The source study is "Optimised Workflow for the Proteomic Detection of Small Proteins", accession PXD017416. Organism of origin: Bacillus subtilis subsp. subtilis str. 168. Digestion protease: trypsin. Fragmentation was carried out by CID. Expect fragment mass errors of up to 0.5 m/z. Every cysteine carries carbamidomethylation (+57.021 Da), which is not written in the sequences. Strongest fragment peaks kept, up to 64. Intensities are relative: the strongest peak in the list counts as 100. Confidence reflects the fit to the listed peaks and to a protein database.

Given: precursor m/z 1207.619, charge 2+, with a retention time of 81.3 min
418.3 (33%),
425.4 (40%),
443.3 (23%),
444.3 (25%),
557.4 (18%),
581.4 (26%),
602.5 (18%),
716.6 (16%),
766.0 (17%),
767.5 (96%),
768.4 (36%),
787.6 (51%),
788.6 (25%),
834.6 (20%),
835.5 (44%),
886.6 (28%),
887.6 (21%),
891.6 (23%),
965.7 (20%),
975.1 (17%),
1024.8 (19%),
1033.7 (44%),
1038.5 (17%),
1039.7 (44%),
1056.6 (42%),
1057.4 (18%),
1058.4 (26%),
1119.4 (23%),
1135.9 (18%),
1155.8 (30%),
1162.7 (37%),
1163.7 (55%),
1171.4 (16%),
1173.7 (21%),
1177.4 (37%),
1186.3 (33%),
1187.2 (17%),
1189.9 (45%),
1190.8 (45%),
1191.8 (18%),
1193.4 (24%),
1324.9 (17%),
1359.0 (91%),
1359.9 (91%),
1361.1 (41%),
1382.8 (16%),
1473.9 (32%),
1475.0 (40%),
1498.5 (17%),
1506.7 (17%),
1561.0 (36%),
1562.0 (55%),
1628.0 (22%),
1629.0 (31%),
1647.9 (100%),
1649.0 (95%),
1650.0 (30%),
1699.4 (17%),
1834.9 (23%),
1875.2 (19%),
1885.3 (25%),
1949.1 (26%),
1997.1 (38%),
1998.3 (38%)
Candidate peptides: {"[Delta:H(2)C(2)]-IDIVNWSSDPVEFVANALSPSK": "70%", "something unlisted": "30%"}
Labelled peaks:
- 1647.9: y16
- 767.5: b6
- 1649.0: y16 M+1
- 1359.9: y13 M+1
- 1359.0: y13
- 787.6: y8
- 1033.7: y10
- 1056.6: b9
- 1998.3: b18 M+1
- 1997.1: b18
- 1162.7: y11
- 1561.0: y15
- 768.4: b6 M+1
- 418.3: y4
- 1473.9: y14
- 886.6: y9
- 581.4: b5
- 788.6: y8 M+1
- 1628.0: b14
- 965.7: y18-H2O(2+)
- 1057.4: b9 M+1
- 602.5: y6
- 1038.5: b9-H2O
- 716.6: y7